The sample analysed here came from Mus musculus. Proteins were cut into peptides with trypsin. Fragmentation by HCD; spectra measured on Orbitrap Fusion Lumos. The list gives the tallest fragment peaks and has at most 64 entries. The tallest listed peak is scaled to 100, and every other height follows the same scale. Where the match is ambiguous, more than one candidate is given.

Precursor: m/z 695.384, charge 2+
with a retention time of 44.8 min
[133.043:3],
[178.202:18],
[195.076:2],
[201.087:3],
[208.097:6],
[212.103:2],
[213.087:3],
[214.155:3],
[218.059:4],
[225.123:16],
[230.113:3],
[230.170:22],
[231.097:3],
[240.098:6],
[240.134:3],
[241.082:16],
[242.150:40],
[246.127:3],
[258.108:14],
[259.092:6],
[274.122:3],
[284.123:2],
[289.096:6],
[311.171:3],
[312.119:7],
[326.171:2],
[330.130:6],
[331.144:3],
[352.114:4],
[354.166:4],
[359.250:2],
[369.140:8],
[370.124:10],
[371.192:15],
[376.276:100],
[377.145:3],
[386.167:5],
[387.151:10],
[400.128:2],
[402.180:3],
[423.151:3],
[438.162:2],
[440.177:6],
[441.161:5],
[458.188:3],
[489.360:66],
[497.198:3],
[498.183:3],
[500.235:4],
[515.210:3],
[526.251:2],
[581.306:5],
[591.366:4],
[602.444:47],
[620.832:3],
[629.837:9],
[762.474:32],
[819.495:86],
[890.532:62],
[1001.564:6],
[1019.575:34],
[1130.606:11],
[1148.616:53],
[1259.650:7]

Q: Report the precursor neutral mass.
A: 1388.753 Da, i.e. (m/z − 1.00728) × 2.

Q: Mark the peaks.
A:
- imm C(cam), 133.043
- internal EA, 201.087
- a2, 214.155
- internal GC(+57.02), 218.059
- b2-NH3, 225.123
- internal QE-CO, 230.113
- whole tag, 230.170
- internal EE-CO, 231.097
- internal QE-H2O, 240.098
- internal EE-H2O, 241.082
- b2, 242.150
- internal C(+57.02)L-CO, 246.127
- internal QE, 258.108
- internal EE, 259.092
- internal C(+57.02)L, 274.122
- internal AGC(+57.02), 289.096
- internal EEA-H2O, 312.119
- internal EEA, 330.130
- internal GC(+57.02)L, 331.144
- b3-NH3, 354.166
- y1-NH3, 359.250
- internal QEE-H2O, 369.140
- b3, 371.192
- y1, 376.276
- internal QEE, 387.151
- internal AGC(+57.02)L, 402.180
- internal QEEA, 458.188
- y2, 489.360
- b4, 500.235
- y3, 602.444
- y9-H2O(2+), 629.837
- y4, 762.474
- y5, 819.495
- y6, 890.532
- y7-H2O, 1001.564
- y7, 1019.575
- y8-H2O, 1130.606
- y8, 1148.616
- y9-NH3, 1259.650

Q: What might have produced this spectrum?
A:
  IQEEAGC(+57.02)LIK(+229.16)	99%

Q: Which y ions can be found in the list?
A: y1, y2, y3, y4, y5, y6, y7 and y8.

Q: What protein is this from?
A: Cytochrome P450 2A12 (Cyp2a12, P56593), residues 148 to 157 (other genes whose proteins hold it: 1).